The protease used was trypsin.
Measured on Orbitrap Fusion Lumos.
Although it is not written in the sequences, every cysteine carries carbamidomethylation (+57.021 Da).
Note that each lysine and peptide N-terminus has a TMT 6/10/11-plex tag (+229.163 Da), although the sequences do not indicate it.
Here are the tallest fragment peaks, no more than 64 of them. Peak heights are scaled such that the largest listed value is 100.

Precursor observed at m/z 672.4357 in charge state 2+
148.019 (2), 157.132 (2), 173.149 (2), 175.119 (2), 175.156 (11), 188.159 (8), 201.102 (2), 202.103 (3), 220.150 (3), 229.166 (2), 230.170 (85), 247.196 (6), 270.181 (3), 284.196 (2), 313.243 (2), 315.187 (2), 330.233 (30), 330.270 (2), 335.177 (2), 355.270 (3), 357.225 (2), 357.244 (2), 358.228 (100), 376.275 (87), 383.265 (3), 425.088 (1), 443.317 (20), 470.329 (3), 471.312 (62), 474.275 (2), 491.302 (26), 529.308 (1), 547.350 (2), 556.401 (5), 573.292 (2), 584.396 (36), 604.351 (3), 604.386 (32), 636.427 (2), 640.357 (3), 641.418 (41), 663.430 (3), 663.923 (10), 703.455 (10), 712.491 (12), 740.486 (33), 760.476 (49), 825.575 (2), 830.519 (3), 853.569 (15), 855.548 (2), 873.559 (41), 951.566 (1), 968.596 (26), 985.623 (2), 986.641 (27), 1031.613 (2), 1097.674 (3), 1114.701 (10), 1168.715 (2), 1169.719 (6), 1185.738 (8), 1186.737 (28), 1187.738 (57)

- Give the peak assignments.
  230.170,whole tag
270.181,internal LGV
284.196,internal ILG
330.233,a_1
358.228,b_1
376.275,y_1
383.265,internal ILGV
443.317,a_2
471.312,b_2
474.275,y_2-NH3
491.302,y_2
556.401,a_3
584.396,b_3
604.386,y_3
641.418,b_4
663.430,precursor-H2O++
663.923,precursor-NH3++
703.455,y_4
712.491,a_5
740.486,b_5
760.476,y_5
825.575,a_6
853.569,b_6
855.548,y_6-H2O
873.559,y_6
951.566,b_7-NH3
968.596,b_7
986.641,y_7

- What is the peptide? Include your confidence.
  QILGVIDK
Match probability: 0.99

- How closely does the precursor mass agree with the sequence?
  The computed m/z is 672.4368; the error is therefore -1.6 ppm.

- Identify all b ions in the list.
  b1, b2, b3, b4, b5, b6 and b7.